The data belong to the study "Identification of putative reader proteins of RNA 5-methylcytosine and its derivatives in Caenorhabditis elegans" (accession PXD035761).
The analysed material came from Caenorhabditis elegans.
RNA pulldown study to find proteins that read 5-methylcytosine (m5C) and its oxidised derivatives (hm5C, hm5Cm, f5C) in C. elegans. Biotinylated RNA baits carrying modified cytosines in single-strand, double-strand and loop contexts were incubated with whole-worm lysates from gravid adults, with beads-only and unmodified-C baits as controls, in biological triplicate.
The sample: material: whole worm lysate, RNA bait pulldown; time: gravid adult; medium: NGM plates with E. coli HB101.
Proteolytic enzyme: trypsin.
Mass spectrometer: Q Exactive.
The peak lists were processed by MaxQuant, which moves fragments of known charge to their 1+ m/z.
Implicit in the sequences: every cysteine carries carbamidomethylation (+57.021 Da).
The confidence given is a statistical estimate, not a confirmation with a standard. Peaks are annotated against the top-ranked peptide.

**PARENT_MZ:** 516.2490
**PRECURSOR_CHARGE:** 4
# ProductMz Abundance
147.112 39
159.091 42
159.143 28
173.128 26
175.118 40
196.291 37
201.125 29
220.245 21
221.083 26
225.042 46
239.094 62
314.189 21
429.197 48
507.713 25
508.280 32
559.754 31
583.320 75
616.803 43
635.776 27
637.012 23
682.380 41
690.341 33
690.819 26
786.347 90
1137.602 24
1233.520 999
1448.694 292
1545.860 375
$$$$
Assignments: 147.112 y1, 583.320 y5, 682.380 y6, 786.347 b6, 429.197 b7²⁺, 559.754 b9²⁺, 1233.520 b10, 508.280 y4-H2O
Candidate peptides:
1) NRDREDAFNDFVGELHK (0.90)
Error: +0.2 ppm; From protein: WW domain-containing protein (tcer-1, Q95PX7); Location: 578-594; Residues whose order the peaks leave open: N1-D6, F8-N9, G13-H16